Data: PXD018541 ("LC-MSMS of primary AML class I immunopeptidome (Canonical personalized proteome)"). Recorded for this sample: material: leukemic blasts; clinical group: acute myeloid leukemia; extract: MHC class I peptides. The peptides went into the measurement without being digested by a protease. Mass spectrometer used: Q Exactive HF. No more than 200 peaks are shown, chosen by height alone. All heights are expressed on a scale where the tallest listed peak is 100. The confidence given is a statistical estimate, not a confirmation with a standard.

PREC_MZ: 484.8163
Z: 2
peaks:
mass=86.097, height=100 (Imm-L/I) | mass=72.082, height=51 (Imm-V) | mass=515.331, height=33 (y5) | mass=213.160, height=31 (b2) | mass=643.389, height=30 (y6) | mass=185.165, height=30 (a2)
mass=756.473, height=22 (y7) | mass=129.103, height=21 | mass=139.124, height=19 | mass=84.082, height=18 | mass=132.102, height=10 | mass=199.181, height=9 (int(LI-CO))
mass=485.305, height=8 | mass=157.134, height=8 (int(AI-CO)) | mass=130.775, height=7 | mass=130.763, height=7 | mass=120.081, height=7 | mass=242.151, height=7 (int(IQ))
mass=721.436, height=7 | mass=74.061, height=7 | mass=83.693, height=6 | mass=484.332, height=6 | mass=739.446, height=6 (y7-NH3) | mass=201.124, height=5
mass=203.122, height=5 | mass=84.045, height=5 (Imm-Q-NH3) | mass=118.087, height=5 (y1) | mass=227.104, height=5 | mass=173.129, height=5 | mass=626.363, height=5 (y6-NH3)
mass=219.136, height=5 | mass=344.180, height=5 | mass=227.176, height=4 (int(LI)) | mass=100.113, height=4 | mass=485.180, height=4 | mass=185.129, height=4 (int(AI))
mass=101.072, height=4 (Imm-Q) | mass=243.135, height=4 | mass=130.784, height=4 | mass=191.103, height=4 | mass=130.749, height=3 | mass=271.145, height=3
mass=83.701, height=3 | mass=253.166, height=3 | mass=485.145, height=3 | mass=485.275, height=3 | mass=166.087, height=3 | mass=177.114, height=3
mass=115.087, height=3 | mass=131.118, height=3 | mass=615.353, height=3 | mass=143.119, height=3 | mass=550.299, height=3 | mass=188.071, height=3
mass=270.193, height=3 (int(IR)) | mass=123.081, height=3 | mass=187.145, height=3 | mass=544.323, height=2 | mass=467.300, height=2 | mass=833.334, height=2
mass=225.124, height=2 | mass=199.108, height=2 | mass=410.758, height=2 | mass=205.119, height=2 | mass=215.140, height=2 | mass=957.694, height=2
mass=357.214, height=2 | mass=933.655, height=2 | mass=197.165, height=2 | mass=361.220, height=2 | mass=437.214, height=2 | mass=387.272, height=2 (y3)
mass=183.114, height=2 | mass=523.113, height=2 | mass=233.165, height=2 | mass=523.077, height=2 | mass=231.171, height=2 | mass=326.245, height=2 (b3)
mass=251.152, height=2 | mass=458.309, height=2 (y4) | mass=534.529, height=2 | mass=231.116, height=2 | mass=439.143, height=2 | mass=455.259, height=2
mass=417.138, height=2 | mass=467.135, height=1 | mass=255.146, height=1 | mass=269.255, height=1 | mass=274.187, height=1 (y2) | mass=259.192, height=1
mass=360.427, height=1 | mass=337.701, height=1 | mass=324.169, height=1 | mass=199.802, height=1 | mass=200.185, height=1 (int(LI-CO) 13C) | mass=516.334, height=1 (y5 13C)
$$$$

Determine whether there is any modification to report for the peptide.
None.

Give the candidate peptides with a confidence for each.
VLIQGAIRV
Match confidence: almost certain, 99%

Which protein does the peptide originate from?
Cyclic AMP-dependent transcription factor ATF-6 beta (ATF6B, Q99941), residues 282 to 290.

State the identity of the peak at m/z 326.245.
Peak at m/z 326.245, assigned b3: the first 3 residues (VLI), charge 1+.

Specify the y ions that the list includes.
y1, y2, y3, y4, y5, y6 and y7.

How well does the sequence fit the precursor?
With a calculated m/z of 484.8162, the error comes to +0.2 ppm.